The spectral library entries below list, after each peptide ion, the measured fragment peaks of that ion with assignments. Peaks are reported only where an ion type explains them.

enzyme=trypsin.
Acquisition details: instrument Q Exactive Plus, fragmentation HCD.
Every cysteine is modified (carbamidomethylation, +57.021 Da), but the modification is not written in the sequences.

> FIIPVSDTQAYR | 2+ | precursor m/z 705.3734
120.081(38%) "immonium F"
136.076(13%) "immonium Y"
175.119(16%) "y1"
233.165(100%) "a2"
261.160(76%) "b2"
399.189(5%) "int. PVSD"
518.756(8%) "y9^2"
638.325(18%) "y5"
753.353(4%) "y6"
840.382(25%) "y7"
939.452(8%) "y8"
1036.508(31%) "y9"
Confidence: secure